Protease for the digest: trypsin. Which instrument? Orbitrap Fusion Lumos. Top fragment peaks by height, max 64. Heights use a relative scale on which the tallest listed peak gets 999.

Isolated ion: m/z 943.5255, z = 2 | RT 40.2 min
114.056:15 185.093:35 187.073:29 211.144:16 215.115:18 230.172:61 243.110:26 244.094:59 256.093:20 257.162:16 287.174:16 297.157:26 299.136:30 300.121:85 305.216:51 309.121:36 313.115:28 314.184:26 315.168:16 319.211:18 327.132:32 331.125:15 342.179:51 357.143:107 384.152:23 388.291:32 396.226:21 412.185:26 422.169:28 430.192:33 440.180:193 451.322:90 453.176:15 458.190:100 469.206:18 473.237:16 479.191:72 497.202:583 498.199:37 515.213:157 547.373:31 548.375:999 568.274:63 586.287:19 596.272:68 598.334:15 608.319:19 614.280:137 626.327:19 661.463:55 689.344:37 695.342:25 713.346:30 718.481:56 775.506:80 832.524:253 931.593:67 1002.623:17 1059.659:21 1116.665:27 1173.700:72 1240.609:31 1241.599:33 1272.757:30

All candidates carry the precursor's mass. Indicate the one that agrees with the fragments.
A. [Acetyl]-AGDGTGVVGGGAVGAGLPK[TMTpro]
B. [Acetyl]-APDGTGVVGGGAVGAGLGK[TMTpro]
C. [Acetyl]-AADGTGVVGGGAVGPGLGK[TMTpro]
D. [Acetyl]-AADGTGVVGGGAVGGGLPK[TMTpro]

D, [Acetyl]-AADGTGVVGGGAVGGGLPK[TMTpro].

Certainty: 99%
Fragment matches: 114.056 b1; 185.093 b2; 187.073 int(AD); 211.144 int(LP); 243.110 int(GGGA); 244.094 int(ADG); 300.121 b3; 305.216 whole tag; 315.168 int(GTGV); 331.125 int(DGTG); 357.143 b4; 430.192 a5; 440.180 b5-H2O; 451.322 y1; 458.190 b5; 497.202 b6-H2O; 515.213 b6; 548.375 y2; 586.287 a7; 596.272 b7-H2O; 614.280 b7; 661.463 y3; 695.342 b8-H2O; 713.346 b8; 718.481 y4; 775.506 y5; 832.524 y6; 931.593 y7; 1002.623 y8; 1059.659 y9; 1116.665 y10; 1173.700 y11; 1272.757 y12